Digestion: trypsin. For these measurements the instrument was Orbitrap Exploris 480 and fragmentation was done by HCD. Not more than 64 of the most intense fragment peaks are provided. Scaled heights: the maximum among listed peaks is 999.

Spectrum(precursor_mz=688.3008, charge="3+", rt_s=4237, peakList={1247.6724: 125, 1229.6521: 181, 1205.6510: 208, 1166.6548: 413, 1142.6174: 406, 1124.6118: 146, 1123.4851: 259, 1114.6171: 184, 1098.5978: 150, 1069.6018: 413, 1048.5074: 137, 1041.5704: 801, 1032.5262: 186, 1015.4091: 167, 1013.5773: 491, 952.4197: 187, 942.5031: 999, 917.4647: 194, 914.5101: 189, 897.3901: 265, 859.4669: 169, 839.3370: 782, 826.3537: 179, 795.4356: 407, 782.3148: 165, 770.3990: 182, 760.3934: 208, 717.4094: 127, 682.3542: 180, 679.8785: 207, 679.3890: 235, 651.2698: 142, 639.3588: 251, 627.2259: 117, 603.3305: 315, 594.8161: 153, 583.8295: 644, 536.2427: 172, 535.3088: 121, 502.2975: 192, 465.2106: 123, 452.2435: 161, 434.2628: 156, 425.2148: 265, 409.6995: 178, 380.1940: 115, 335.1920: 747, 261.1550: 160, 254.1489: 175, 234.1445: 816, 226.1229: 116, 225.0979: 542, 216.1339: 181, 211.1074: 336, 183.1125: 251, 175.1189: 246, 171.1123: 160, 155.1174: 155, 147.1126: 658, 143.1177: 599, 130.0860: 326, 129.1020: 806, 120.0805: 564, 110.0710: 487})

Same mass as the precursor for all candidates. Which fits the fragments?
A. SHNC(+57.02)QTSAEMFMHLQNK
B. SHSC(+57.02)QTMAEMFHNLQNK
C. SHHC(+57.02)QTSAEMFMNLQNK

Answer: A, SHNC(+57.02)QTSAEMFMHLQNK. b and y ions with a match: 9 for A, 4 for B and 4 for C.

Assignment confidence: 99%
Peak labels:
110.0710: imm H
120.0805: imm F
129.1020: y1-H2O
130.0860: y1-NH3
147.1126: y1
225.0979: b2
261.1550: y2
502.2975: y4
627.2259: b5
639.3588: y5
770.3990: y6
917.4647: y7
1048.5074: y8
Probably mixed in: AVPREELFVTSK, 2+, precursor 688.38. Ions: b2 171.1123, y2 234.1445, y3 335.1920, y4 434.2628, b6 682.3542, b7 795.4356, b8 942.5031, b9 1041.5704, b10 1142.6174, y10 1205.6510, b11 1229.6521